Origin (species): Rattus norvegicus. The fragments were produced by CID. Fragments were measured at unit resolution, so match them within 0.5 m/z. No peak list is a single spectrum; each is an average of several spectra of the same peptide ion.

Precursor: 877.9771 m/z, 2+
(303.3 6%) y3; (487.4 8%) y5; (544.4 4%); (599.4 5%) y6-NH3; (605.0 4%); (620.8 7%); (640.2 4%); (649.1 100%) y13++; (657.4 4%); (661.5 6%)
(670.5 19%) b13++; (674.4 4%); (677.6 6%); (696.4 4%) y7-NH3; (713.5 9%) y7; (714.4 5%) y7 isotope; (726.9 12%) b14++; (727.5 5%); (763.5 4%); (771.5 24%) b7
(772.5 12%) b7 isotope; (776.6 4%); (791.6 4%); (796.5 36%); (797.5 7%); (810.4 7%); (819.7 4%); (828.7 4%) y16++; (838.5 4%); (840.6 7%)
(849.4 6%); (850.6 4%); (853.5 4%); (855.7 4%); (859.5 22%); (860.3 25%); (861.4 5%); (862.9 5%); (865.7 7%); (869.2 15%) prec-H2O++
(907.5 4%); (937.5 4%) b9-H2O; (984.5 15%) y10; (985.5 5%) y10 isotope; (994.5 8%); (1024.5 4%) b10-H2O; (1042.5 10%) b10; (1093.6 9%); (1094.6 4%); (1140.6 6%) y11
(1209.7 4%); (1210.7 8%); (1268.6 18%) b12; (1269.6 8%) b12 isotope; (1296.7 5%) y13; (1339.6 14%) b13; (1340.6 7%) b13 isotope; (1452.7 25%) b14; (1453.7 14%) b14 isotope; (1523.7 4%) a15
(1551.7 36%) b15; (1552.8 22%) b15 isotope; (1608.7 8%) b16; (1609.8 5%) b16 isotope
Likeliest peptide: VLMDGVRPSSPEALVGK, 0.99
Modified residues: none | Chemical formula: C76H131N21O24S | Cleavages seen: 10 of 16 | Taxon: Rattus norvegicus